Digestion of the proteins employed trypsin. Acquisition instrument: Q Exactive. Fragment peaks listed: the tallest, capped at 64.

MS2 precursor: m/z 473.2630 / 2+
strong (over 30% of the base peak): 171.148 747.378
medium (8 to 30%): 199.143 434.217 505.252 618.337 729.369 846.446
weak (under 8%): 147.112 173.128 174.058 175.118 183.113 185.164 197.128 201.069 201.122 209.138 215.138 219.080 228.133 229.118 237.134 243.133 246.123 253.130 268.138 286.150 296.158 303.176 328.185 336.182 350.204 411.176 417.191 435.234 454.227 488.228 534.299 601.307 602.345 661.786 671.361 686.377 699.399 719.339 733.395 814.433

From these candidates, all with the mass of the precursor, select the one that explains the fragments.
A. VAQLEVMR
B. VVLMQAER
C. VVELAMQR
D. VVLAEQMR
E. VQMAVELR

(C)
Totals of matched b and y ions: 2 for A, 4 for B, 10 for C, 5 for D and 3 for E.

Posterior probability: 99%
Peak labels: y1 at 175.118 | y2 at 303.176 | y3 at 434.217 | y4 at 505.252 | y4++ at 253.130 | y5 at 618.337 | y6 at 747.378 | y7 at 846.446 | b2 at 199.143 | b3 at 328.185 | y2-NH3 at 286.150 | y3-NH3 at 417.191 | y4-NH3 at 488.228 | y5-NH3 at 601.307 | y6-H2O at 729.369 | a2 at 171.148 | internal-VE-CO at 201.122 | internal-EL-CO at 215.138 | internal-VE at 229.118 | internal-EL at 243.133